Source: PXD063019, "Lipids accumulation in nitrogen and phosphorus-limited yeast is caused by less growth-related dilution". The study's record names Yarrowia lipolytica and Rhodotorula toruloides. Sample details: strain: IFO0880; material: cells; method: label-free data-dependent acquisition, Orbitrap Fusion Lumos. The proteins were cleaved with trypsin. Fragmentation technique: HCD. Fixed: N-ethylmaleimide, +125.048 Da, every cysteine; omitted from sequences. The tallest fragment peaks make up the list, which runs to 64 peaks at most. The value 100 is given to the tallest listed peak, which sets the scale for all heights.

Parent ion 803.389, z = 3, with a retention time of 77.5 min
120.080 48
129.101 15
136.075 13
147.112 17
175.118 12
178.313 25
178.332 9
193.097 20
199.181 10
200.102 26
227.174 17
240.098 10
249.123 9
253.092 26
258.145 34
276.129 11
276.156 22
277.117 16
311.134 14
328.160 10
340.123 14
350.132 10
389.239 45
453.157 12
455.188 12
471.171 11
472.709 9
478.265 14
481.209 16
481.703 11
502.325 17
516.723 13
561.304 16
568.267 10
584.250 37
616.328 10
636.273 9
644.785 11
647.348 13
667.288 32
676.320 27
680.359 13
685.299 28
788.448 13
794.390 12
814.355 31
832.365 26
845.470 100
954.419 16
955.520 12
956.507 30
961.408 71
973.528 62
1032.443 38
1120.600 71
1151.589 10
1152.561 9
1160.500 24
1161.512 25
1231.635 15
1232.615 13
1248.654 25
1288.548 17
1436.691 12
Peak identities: 120.080 F immonium | 129.101 y1-18 | 147.112 y1 | 199.181 internal II-28 | 200.102 internal AQ | 227.174 internal II | 249.123 internal TF | 253.092 b2 | 258.145 y2-18 | 276.156 y2 | 277.117 internal FE | 328.160 internal AQQ | 340.123 b3 | 389.239 y3 | 453.157 b4-18 | 471.171 b4 | 478.265 y9-18^2 | 481.209 b8^2 | 502.325 y4 | 516.723 b9^2 | 584.250 b5 | 616.328 y11-17^2 | 636.273 b11-17^2 | 644.785 b11^2 | 667.288 b6-18 | 680.359 y12-17^2 | 685.299 b6 | 788.448 y7 | 814.355 b7-18 | 832.365 b7 | 845.470 y8 | 955.520 y9-18 | 956.507 y9-17 | 961.408 b8 | 973.528 y9 | 1032.443 b9 | 1120.600 y10 | 1160.500 b10 | 1161.512 b10 isotope | 1231.635 y11-17 | 1248.654 y11 | 1288.548 b11
Assignment: DHSMLTFEAQQFQGTNAIIEK
Est. probability: 0.99
Modifications: none | Formula: C105H162N28O35S | Theoretical neutral mass: 2407.1478 Da | Intensity explained: 79% | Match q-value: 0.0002 | Protein match: Nuclear transport factor 2 (FGENESH: predicted gene_7.145, A0A061B070) | Taxon: Rhodotorula toruloides | Order not shown by the fragments: D1-H2, T15-A17